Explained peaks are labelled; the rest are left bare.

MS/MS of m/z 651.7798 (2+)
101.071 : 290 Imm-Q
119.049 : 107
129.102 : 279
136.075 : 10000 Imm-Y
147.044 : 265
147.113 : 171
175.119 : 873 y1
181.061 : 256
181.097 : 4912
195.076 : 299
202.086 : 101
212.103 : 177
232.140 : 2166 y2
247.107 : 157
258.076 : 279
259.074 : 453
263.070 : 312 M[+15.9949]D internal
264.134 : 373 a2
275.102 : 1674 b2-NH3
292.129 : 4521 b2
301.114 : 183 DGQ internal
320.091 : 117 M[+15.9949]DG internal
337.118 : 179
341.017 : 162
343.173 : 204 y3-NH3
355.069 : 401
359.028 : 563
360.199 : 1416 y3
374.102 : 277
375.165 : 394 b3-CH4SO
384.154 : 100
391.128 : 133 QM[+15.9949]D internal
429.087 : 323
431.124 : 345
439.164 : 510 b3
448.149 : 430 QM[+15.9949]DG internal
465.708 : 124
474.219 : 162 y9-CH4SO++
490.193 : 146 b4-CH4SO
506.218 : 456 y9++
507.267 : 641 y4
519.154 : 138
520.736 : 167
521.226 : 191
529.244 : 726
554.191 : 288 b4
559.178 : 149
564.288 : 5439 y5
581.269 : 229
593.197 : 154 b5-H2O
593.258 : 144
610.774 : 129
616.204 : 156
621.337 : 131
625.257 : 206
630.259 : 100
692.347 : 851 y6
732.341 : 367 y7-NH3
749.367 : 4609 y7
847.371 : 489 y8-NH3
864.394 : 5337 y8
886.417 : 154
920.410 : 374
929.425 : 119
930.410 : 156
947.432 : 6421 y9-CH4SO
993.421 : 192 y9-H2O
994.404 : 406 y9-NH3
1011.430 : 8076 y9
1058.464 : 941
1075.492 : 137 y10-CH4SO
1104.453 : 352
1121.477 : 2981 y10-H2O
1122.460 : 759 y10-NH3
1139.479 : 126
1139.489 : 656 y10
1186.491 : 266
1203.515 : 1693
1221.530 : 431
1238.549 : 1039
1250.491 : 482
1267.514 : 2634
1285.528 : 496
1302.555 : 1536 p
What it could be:
1. YQM[+15.9949]DGQGFQGR (prob. 99%)
Theoretical neutral mass: 1301.5459 Da
Precursor mass error: -0.6 ppm
Explained intensity: 75%
Bonds covered: 10 of 10
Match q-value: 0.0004
Neutral mass: 1301.545 Da
Residues the ladder does not order: none

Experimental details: Species sampled: Nicotiana benthamiana. Conditions of this sample: material: leaf nuclear fractions and isolated Cajal bodies; extract: fluorescence-activated sorted nuclei and particles, crosslink reversed; method: label-free, Orbitrap Exploris 480, top20 HCD; pooled peak list. Protein digestion was performed with trypsin. Processing: isotope clusters collapsed and converted to charge 1; other peaks left as measured.